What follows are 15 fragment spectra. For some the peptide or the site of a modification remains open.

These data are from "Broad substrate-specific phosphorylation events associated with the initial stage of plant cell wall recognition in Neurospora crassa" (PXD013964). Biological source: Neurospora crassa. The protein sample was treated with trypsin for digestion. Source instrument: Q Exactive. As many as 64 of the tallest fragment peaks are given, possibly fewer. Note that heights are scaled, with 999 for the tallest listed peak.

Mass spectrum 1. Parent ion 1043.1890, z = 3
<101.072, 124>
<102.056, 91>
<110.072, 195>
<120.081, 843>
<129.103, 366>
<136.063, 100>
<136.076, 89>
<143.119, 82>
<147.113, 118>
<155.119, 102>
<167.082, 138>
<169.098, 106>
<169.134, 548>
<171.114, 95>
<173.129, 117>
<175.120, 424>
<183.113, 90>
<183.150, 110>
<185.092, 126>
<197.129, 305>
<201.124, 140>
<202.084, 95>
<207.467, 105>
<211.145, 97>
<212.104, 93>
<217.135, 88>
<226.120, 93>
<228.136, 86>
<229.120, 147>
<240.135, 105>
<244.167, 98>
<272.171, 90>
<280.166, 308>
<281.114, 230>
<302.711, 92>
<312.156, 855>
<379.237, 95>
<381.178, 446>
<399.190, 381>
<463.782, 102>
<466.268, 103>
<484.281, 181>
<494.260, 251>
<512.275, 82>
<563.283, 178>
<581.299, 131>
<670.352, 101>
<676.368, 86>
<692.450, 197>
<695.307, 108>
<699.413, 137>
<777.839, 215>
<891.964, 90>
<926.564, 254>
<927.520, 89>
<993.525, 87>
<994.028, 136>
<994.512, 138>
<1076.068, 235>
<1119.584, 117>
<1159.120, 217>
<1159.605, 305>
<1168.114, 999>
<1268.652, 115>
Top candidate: SIPVDS[+79.9663]LPSPSLANSSPVEQDARPSVQLR via the M+1 peak [0.80]; alternatively S[+79.9663]IPVDSLPSPSLANSSPVEQDARPSVQLR via the M+1 peak [0.05]
Same sequence; the site is what is uncertain.
Explained peaks (top candidate):
175.120: y1
699.413: y6
926.564: y8
463.782: y8++
891.964: y16++
1076.068: y20++
1119.584: y21++
1168.114: y22++
201.124: b2
512.275: b5
1159.605: y22-NH3++
183.113: b2-H2O
280.166: b3-H2O
379.237: b4-H2O
494.260: b5-H2O
581.299: b6-H3PO4
173.129: a2
484.281: a5
312.156: internal PVD
101.072: imm. Q
102.056: imm. E

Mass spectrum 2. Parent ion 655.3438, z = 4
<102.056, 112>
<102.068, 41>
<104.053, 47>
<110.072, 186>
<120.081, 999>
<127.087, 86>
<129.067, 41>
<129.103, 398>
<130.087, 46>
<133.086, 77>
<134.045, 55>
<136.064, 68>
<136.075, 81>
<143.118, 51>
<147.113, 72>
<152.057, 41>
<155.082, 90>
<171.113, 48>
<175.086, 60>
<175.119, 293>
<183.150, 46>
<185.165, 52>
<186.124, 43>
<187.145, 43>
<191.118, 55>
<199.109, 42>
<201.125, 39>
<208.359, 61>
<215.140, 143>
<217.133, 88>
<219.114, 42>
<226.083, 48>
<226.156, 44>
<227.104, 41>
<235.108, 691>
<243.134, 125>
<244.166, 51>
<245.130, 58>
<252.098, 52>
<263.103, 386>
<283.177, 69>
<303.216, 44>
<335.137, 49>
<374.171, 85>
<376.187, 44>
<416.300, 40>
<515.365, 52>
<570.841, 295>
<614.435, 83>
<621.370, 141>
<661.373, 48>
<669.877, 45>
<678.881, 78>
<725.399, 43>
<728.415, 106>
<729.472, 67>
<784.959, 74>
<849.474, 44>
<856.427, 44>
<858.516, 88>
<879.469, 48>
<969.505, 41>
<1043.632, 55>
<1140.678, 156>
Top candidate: DFLENGPFELVDTPGKEDVVLKR via the M+1 peak [0.90]; alternatively DFLEN[+0.9840]GPFELVDTPGKEDVVLKR [0.10]
Deamidation and a 13C precursor both add about 1 Da.
Explained peaks (top candidate):
175.119: y1
303.216: y2
416.300: y3
515.365: y4
614.435: y5
729.472: y6
858.516: y7
1043.632: y9
1140.678: y10
570.841: y10++
621.370: y11++
678.881: y12++
728.415: y13++
784.959: y14++
849.474: y15++
263.103: b2
376.187: b3
669.877: y12-H2O++
235.108: a2
127.087: internal GP-CO
155.082: internal GP
171.113: internal TP-CO
186.124: internal GK
199.109: internal TP
215.140: internal LE-CO
217.133: internal PF-CO
243.134: internal LE
245.130: internal PF
283.177: internal PGK
374.171: internal PFE
102.056: imm. E
120.081: imm. F

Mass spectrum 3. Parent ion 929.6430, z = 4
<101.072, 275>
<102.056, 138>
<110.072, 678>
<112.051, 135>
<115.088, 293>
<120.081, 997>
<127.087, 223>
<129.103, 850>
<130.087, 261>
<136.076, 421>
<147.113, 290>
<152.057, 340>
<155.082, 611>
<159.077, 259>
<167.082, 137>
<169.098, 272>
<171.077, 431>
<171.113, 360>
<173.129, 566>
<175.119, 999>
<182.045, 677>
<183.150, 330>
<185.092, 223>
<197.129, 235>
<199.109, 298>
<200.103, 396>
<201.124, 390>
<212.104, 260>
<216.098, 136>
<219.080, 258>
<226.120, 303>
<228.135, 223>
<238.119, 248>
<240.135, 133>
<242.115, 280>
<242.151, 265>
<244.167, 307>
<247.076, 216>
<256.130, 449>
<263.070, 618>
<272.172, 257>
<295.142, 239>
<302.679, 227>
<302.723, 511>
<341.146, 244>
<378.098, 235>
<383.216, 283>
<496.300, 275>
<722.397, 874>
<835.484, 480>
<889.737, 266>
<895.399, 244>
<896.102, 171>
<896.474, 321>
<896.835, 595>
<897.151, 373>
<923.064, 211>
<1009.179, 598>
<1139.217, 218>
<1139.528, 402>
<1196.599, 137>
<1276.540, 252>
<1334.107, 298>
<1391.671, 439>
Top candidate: DM[+15.9949]DSATAAGLPGTSSGEQSGGGHHPGSMS[+79.9663]DIPEIAHR via the M+2 peak [0.35]; alternatively DM[+15.9949]DSATAAGLPGTSSGEQSGGGHHPGS[+79.9663]MSDIPEIAHR via the M+2 peak [0.30]; alternatively DM[+15.9949]DSATAAGLPGTSSGEQS[+79.9663]GGGHHPGSMSDIPEIAHR via the M+2 peak [0.10]
Same sequence; the site is what is uncertain.
Explained peaks (top candidate):
175.119: y1
383.216: y3
496.300: y4
722.397: y6
835.484: y7
263.070: b2
378.098: b3
1391.671: y13-H3PO4
1334.107: y27-H3PO4++
200.103: internal AAG
238.119: internal PGT-H2O
242.115: internal PGS
242.151: internal AGL
256.130: internal PGT
101.072: imm. Q
102.056: imm. E
110.072: imm. H

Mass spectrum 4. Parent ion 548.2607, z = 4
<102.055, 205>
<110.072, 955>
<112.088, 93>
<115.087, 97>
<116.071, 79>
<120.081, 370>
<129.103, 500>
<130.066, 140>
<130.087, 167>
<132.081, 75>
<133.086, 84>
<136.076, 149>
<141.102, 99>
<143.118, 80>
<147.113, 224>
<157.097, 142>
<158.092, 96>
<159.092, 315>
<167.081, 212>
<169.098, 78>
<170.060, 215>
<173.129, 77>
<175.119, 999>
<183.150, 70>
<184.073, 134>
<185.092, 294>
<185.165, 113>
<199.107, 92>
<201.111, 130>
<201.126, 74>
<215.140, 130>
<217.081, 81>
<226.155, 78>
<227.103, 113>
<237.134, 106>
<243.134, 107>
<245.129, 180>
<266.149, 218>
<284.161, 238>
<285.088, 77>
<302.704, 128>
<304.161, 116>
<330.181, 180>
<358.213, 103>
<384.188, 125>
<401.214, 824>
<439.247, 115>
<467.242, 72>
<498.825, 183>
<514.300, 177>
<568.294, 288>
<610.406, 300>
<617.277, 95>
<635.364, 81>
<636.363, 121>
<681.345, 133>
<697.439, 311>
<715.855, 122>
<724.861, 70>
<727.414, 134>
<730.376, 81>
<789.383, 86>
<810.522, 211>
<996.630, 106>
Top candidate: S[+79.9663]FLHGFRPGPGPESELPER via the M+1 peak [0.99]
Explained peaks:
175.119: y1
304.161: y2
401.214: y3
201.111: y3++
514.300: y4
730.376: y6
617.277: b11++
158.092: y1-NH3
384.188: y3-NH3
330.181: b3-H3PO4
467.242: b4-H3PO4
568.294: b11-H3PO4++
681.345: b13-H3PO4++
724.861: b14-H3PO4++
789.383: b15-H3PO4++
199.107: internal PE-CO
215.140: internal EL-CO
217.081: internal ES
227.103: internal PE
243.134: internal EL
102.055: imm. E
110.072: imm. H
112.088: imm. R-NH3
120.081: imm. F

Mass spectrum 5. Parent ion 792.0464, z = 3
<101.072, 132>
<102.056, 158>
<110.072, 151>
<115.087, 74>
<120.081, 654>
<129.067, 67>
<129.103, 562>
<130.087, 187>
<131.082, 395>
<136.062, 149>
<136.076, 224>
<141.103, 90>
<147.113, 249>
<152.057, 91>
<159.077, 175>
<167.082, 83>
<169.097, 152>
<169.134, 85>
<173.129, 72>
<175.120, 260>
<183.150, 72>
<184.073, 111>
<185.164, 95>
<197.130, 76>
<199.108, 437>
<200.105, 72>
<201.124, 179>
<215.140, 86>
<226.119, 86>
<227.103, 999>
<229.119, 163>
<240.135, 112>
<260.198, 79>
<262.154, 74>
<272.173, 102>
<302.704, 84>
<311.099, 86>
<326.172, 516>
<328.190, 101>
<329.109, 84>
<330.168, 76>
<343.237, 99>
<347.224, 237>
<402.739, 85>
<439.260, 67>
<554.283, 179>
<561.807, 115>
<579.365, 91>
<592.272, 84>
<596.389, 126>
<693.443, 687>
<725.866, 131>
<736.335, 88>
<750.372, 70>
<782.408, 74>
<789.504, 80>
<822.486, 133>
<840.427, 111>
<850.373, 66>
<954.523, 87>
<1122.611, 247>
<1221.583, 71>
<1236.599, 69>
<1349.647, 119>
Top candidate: SAPEVIDLTLS[+79.9663]DDDEPPRPVK via the M+1 peak [0.80]; alternatively SAPEVIDLT[+79.9663]LSDDDEPPRPVK via the M+1 peak [0.15]
Same sequence; the site is what is uncertain.
Explained peaks (top candidate):
147.113: y1
343.237: y3
596.389: y5
693.443: y6
347.224: y6++
822.486: y7
159.077: b2
129.103: y1-H2O
130.087: y1-NH3
579.365: y5-NH3
402.739: y7-H2O++
1236.599: y11-H3PO4
725.866: y13-H3PO4++
782.408: y14-H3PO4++
131.082: a2
326.172: internal PEV
328.190: internal VID
330.168: internal DLT
439.260: internal PEVI
554.283: internal PEVID
102.056: imm. E

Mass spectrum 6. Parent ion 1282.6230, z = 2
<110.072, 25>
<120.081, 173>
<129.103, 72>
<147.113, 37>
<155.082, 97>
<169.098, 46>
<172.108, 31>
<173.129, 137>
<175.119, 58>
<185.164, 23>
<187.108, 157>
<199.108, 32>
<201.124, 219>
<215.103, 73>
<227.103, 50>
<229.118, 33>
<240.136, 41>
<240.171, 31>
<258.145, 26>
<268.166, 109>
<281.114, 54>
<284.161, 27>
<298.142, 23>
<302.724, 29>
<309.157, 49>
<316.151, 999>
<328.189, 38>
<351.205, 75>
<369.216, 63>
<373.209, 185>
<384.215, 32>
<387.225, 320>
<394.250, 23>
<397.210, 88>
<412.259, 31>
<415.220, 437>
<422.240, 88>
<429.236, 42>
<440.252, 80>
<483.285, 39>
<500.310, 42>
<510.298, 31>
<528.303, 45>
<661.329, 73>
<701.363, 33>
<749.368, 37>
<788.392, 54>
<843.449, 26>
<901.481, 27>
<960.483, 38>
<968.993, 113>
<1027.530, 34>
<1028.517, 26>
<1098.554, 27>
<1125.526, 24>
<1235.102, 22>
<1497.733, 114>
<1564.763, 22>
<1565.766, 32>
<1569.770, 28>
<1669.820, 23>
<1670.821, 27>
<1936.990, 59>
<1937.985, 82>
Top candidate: SLDVIPGLTAPNSTAGS[+79.9663]ISGRDPEK via the M+2 peak [0.85]; alternatively SLDVIPGLTAPNST[+79.9663]AGSISGRDPEK via the M+2 peak [0.05]; alternatively SLDVIPGLTAPNS[+79.9663]TAGSISGRDPEK via the M+2 peak [0.05]
Same sequence; the site is what is uncertain.
Explained peaks (top candidate):
147.113: y1
373.209: y3
701.363: y6
788.392: y7
901.481: y8
201.124: b2
316.151: b3
415.220: b4
528.303: b5
129.103: y1-H2O
258.145: y2-H2O
1098.554: y11-H3PO4
1497.733: y15-H3PO4
749.368: y15-H3PO4++
1669.820: y17-H3PO4
1936.990: y20-H3PO4
968.993: y20-H3PO4++
298.142: b3-H2O
397.210: b4-H2O
510.298: b5-H2O
173.129: a2
387.225: a4
500.310: a5
155.082: internal PG
169.098: internal AP
187.108: internal DV-CO
199.108: internal PE-CO
215.103: internal DV
227.103: internal PE
229.118: internal LD
268.166: internal IPG
328.189: internal LDV
369.216: internal PGLT
440.252: internal PGLTA
1670.821: y17-H3PO4 13C
1937.985: y20-H3PO4 13C

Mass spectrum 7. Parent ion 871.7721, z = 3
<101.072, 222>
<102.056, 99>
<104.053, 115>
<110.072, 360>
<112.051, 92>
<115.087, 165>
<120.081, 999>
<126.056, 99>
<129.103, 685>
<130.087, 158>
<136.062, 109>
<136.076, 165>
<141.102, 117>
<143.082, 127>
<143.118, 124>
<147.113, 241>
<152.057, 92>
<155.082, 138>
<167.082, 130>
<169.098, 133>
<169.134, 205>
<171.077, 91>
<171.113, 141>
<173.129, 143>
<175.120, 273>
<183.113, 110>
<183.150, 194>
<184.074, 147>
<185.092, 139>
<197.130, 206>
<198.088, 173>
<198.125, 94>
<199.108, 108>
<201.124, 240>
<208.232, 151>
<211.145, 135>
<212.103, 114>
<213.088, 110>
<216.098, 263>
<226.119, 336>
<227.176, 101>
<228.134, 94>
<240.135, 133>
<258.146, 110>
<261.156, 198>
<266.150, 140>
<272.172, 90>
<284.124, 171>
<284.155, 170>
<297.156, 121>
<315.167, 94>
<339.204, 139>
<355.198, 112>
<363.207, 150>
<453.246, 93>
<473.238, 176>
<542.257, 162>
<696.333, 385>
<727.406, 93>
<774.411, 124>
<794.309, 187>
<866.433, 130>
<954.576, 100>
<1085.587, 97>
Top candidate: LSTVTFLPQLNSFSIGLPGS[+79.9663]PDNK via the M+1 peak [0.85]
Explained peaks:
147.113: y1
261.156: y2
473.238: y4
794.309: y7
201.124: b2
129.103: y1-H2O
130.087: y1-NH3
542.257: y5-H3PO4
696.333: y7-H3PO4
866.433: y9-H3PO4
183.113: b2-H2O
173.129: a2
240.135: internal SIG-H2O
258.146: internal SIG
297.156: internal LNS-H2O
315.167: internal LNS
339.204: internal LPQ
453.246: internal PQLN
101.072: imm. Q
120.081: imm. F

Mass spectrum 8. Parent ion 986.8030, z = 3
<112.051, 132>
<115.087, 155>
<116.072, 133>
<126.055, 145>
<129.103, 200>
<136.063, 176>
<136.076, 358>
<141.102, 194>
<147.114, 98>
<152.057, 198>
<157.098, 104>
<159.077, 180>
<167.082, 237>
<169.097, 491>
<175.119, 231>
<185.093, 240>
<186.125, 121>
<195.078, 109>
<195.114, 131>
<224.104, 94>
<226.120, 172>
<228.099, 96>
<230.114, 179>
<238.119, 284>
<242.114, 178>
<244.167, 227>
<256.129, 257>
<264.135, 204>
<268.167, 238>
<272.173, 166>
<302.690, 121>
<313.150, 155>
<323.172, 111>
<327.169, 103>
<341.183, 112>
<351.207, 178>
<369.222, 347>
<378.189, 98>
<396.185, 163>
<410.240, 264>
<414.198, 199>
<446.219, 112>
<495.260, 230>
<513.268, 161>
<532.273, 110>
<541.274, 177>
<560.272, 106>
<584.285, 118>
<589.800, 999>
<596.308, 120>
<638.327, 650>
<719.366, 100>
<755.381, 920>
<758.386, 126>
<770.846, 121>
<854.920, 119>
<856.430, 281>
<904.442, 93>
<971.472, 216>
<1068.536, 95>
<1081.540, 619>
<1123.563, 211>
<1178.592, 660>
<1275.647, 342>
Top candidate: TGSPAVTPGPGHNLSAAS[+79.9663]PPPQTPGGSQGPR via the M+1 peak [0.65]; alternatively TGSPAVTPGPGHNLS[+79.9663]AASPPPQTPGGSQGPR via the M+1 peak [0.20]
Same sequence; the site is what is uncertain.
Explained peaks (top candidate):
175.119: y1
272.173: y2
755.381: y8
856.430: y9
1081.540: y11
541.274: y11++
1178.592: y12
589.800: y12++
1275.647: y13
638.327: y13++
159.077: b2
414.198: b5
513.268: b6
758.386: b17++
264.135: y5-NH3++
584.285: y6-NH3
532.273: y11-H2O++
1123.563: y24-H3PO4++
228.099: b3-H2O
396.185: b5-H2O
495.260: b6-H2O
596.308: b7-H2O
141.102: internal PA-CO
157.098: internal SP-CO
167.082: internal SP-H2O
169.097: internal PA
185.093: internal SP
195.114: internal PP
224.104: internal GSP-H2O
226.120: internal PQ
230.114: internal QT
238.119: internal SPA-H2O
242.114: internal GSP
256.129: internal SPA
268.167: internal PAV
313.150: internal GSPA
323.172: internal PPQ
327.169: internal PQT
446.219: internal PGPGH

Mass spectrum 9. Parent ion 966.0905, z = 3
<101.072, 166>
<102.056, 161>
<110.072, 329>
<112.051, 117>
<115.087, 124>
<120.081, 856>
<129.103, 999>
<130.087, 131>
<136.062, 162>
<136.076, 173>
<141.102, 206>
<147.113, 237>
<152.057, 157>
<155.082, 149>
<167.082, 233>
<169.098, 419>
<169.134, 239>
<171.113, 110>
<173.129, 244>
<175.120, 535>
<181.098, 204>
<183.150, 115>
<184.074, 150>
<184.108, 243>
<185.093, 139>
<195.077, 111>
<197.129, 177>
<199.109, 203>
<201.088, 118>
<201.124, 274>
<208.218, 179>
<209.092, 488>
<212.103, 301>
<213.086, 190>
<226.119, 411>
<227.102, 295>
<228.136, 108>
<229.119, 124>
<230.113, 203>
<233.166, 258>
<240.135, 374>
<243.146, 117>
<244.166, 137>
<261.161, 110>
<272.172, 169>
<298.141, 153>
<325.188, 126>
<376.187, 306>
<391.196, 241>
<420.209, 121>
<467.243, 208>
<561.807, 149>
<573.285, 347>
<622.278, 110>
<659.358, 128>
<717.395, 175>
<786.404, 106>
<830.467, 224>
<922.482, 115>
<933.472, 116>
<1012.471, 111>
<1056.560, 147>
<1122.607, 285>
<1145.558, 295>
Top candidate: NKPNLNDDTPVSGAN[+0.9840]DPDFS[+79.9663]PTKSER [0.75]; alternatively NKPNLNDDTPVSGANDPDFS[+79.9663]PTKSER via the M+1 peak [0.10]
Deamidation and a 13C precursor both add about 1 Da.
Explained peaks (top candidate):
175.120: y1
391.196: y3
717.395: y6
622.278: y10++
243.146: b2
1012.471: b9
786.404: y7-H3PO4
933.472: y8-H3PO4
467.243: y8-H3PO4++
1145.558: y10-H3PO4
573.285: y10-H3PO4++
226.119: b2-NH3
325.188: internal PNL
102.056: imm. E
120.081: imm. F

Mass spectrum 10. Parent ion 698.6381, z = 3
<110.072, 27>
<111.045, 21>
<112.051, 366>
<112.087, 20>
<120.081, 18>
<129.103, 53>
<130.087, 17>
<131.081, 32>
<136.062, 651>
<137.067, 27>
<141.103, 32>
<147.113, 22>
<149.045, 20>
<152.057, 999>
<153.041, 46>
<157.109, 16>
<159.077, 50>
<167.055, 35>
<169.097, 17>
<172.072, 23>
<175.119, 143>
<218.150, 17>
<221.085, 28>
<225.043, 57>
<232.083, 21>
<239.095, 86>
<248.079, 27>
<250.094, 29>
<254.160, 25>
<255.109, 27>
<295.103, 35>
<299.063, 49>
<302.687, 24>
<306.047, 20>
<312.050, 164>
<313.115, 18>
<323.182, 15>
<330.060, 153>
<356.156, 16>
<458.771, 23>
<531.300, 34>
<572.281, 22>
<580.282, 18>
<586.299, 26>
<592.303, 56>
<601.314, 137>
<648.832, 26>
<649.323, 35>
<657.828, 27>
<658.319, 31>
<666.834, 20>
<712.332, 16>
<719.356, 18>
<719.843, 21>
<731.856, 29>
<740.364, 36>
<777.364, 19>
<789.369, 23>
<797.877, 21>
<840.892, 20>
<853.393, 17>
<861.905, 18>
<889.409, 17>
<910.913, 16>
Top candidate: TGNGADFS[+79.9663]SNSGGRPYNRR via the M+1 peak [0.35]; alternatively TGNGADFSS[+79.9663]NSGGRPYNRR via the M+1 peak [0.30]; alternatively TGNGADFSSNS[+79.9663]GGRPYNRR via the M+1 peak [0.25]
Same sequence; the site is what is uncertain.
Explained peaks (top candidate):
175.119: y1
910.913: y16++
159.077: b2
157.109: y1-H2O
580.282: y10-NH3++
666.834: y12-H3PO4++
740.364: y13-H3PO4++
797.877: y14-H3PO4++
861.905: y16-H3PO4++
255.109: b3-H2O
313.115: b4-NH3
131.081: a2
112.087: imm. R-NH3
120.081: imm. F

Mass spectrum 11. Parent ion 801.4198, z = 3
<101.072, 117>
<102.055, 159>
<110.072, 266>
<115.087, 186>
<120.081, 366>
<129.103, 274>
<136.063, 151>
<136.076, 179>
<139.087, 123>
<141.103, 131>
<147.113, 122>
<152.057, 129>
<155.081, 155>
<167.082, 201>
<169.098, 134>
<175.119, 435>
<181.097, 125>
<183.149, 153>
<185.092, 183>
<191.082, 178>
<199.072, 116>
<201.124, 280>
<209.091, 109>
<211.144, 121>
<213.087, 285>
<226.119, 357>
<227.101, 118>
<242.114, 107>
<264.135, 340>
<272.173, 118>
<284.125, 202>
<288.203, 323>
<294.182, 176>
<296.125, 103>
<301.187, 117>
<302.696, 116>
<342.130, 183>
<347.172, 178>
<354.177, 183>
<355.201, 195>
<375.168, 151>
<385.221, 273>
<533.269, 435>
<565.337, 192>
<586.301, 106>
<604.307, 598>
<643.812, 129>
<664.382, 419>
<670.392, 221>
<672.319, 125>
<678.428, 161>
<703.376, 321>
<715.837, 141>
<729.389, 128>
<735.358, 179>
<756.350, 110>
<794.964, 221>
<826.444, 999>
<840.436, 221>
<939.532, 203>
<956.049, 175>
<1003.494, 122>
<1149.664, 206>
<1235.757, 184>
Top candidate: EPS[+79.9663]PPPQPQQPQVIKGPVIER via the M+1 peak [0.80]
Explained peaks:
175.119: y1
670.392: y6
1235.757: y11
794.964: y14++
956.049: y17++
227.101: b2
209.091: b2-H2O
296.125: b3-H3PO4
102.055: a1
101.072: imm. Q

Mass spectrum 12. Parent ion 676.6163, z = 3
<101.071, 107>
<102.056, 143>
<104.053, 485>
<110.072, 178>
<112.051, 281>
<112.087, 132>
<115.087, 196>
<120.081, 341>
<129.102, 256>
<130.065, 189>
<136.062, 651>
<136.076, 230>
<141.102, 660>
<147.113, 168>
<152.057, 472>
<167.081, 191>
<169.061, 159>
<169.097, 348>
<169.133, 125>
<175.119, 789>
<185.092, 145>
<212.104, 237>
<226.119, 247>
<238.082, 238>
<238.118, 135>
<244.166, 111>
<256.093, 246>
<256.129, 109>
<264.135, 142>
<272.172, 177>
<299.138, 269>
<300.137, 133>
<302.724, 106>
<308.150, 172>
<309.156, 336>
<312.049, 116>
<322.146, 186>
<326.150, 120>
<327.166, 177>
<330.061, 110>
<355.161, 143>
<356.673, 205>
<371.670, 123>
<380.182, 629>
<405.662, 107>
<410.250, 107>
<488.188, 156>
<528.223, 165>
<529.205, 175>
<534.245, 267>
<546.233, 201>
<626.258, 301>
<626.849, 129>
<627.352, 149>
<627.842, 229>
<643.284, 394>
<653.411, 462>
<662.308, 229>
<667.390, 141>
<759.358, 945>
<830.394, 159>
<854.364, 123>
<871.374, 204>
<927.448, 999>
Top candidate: QYGAGS[+79.9663]PPMMPAPQNMNR via the M+1 peak [0.99]
Explained peaks:
175.119: y1
534.245: y4
662.308: y5
759.358: y6
380.182: y6++
830.394: y7
927.448: y8
371.670: y6-NH3++
546.233: b6-H3PO4
643.284: b7-H3PO4
871.374: b9-H3PO4
101.071: a1
264.135: a2
300.137: internal MPA
104.053: imm. M
112.087: imm. R-NH3
136.076: imm. Y

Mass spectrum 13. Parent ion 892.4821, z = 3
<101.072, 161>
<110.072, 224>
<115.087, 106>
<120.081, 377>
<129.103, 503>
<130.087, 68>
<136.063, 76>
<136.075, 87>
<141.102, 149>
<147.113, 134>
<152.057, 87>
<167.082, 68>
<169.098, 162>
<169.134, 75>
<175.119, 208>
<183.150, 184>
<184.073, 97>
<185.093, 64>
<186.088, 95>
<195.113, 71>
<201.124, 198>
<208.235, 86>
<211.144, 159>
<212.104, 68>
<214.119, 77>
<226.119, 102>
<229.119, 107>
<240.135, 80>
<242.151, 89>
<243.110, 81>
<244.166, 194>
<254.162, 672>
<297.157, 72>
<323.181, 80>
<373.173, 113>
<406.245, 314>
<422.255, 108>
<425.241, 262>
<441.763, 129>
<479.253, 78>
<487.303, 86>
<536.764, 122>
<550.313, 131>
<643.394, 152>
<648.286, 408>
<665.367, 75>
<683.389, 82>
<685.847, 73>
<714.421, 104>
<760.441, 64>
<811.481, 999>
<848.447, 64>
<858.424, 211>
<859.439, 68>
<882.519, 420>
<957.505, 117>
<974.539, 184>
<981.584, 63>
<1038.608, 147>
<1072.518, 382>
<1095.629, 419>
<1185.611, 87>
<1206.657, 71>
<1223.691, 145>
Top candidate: RPS[+79.9663]VGAPLVDIQGGVAPAGVSRPKHK via the M+2 peak [0.90]
Explained peaks:
147.113: y1
254.162: b2
648.286: b6
373.173: b7++
858.424: b8
957.505: b9
479.253: b9++
1072.518: b10
536.764: b10++
1185.611: b11
685.847: b13++
129.103: y1-H2O
130.087: y1-NH3
323.181: b3-H3PO4
422.255: b4-H3PO4
550.313: b6-H3PO4
760.441: b8-H3PO4
974.539: b10-H3PO4
665.367: b14-H3PO4++
214.119: internal GGV
226.119: internal GAP
240.135: internal APA
243.110: internal QGG
297.157: internal APAG
425.241: internal PLVD
101.072: imm. Q
110.072: imm. H

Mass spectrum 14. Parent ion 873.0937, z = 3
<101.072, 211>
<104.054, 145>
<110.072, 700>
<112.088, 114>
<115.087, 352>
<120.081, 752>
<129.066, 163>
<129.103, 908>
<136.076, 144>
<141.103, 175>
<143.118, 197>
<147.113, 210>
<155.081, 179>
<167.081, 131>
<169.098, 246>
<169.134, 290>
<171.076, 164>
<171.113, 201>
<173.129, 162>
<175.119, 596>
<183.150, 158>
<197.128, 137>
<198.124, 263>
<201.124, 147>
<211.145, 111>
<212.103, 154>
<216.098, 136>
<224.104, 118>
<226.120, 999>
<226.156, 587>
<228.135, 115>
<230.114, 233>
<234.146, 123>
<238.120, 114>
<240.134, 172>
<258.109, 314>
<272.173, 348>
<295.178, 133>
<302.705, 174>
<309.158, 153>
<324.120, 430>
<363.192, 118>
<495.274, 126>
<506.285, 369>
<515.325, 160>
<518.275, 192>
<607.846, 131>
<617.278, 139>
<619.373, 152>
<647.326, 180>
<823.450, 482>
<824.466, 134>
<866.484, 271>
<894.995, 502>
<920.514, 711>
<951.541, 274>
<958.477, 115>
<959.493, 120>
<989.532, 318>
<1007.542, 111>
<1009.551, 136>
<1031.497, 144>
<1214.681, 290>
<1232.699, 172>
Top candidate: SSTPQMGGISGTSIPKS[+79.9663]PGFLPHPR via the M+1 peak [0.85]
Explained peaks:
175.119: y1
272.173: y2
506.285: y4
619.373: y5
823.450: y7
920.514: y8
989.532: y9-H3PO4
495.274: y9-H3PO4++
1214.681: y11-H3PO4
607.846: y11-H3PO4++
1009.551: y20-H3PO4++
258.109: b3-H2O
228.135: internal GGI
101.072: imm. Q
104.054: imm. M
110.072: imm. H
112.088: imm. R-NH3
120.081: imm. F

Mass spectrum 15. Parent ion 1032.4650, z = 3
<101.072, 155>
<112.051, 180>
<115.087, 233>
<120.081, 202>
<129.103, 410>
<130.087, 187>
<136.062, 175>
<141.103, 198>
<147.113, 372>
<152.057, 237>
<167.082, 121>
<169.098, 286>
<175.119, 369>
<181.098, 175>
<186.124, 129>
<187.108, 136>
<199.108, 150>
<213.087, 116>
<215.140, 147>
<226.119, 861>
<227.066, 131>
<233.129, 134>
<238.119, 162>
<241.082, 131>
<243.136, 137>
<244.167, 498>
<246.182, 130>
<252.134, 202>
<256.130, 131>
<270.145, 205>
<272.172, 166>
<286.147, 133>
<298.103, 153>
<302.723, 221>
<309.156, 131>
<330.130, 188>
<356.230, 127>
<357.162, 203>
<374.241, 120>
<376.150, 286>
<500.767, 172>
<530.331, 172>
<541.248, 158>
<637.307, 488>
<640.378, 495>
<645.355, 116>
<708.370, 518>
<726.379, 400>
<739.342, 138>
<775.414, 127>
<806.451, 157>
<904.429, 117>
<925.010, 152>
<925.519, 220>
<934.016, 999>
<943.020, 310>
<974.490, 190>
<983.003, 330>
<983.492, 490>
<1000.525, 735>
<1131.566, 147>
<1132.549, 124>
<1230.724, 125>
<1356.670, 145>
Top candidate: LEDDGPTSAPTPATM[+15.9949]GT[+79.9663]PQMPQMNGVQVK via the M+1 peak [0.45]; alternatively LEDDGPTSAPT[+79.9663]PATM[+15.9949]GTPQMPQMNGVQVK via the M+1 peak [0.20]; alternatively LEDDGPTS[+79.9663]APTPATM[+15.9949]GTPQMPQMNGVQVK via the M+1 peak [0.10]; alternatively LEDDGPTSAPTPAT[+79.9663]M[+15.9949]GTPQMPQMNGVQVK via the M+1 peak [0.10]
Same sequence; the site is what is uncertain.
Explained peaks (top candidate):
147.113: y1
246.182: y2
374.241: y3
530.331: y5
775.414: y7
1000.525: y9
500.767: y9++
1131.566: y10
1356.670: y12
243.136: b2
129.103: y1-H2O
130.087: y1-NH3
356.230: y3-H2O
983.492: y9-NH3
215.140: a2
101.072: imm. Q